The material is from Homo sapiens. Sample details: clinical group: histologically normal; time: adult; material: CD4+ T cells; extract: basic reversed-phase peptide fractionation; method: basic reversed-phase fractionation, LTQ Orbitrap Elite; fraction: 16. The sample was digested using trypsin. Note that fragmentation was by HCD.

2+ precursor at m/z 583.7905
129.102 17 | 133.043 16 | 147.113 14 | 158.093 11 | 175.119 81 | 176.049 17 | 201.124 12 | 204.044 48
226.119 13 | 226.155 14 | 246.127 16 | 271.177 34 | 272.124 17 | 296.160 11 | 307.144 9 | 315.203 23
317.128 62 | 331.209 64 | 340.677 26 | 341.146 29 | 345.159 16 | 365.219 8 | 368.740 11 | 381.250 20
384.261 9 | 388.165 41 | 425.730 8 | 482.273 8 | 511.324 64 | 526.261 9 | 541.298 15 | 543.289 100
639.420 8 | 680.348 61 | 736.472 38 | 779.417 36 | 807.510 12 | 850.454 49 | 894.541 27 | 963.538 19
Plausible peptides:
1) (+43.01)-C(+57.02)LAVHPDGVR | very high, 99%
Formula: C48H79N17O15S
Monoisotopic mass: 1165.5662 Da
Precursor mass error: +0.2 ppm
Backbone bonds with an ion: 7 of 9
Order taken from the database: P6-D7, G8-V9
Marked peaks: 133.043 -> C(cam) immonium, 158.093 -> y1-NH3, 175.119 -> y1, 176.049 -> a1, 204.044 -> b1, 272.124 -> int. DGV, 317.128 -> b2, 331.209 -> y3, 340.677 -> y6++, 388.165 -> b3, 425.730 -> y8++, 482.273 -> y9++, 526.261 -> y5-NH3, 543.289 -> y5, 680.348 -> y6, 779.417 -> y7, 850.454 -> y8, 963.538 -> y9